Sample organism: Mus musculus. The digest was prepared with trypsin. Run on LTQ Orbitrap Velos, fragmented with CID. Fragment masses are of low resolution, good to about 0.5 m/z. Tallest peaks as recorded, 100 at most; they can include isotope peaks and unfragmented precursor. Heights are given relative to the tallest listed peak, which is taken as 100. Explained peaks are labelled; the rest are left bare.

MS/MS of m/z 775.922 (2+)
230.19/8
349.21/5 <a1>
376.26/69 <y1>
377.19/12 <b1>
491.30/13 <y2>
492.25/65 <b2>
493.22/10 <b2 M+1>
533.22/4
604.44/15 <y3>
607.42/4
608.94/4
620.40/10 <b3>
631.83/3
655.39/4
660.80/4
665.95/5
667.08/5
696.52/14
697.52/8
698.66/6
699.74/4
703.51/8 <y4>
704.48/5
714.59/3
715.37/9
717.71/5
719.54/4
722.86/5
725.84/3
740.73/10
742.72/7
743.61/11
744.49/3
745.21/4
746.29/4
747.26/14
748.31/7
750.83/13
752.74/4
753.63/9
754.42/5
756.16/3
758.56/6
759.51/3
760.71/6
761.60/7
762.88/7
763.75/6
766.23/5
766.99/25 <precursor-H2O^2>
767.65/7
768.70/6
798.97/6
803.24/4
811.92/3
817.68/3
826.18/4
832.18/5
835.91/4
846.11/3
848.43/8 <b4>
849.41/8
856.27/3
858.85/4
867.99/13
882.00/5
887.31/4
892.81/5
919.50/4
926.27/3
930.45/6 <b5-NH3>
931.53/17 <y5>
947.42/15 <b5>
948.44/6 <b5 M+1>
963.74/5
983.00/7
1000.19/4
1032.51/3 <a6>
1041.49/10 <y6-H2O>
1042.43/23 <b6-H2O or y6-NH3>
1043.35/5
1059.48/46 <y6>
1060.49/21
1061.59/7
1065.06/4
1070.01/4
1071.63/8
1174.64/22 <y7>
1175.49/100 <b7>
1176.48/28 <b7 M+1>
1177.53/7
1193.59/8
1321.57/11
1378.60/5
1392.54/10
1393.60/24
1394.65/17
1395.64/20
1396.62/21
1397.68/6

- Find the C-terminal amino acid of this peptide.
  Residue: lysine (K).

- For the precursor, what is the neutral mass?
  In daltons, 1549.829, from (m/z − 1.00728) × 2.

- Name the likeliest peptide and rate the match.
  (tmt)-FDQC(nem)VLDK(tmt) 99%

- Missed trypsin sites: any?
  No missed sites.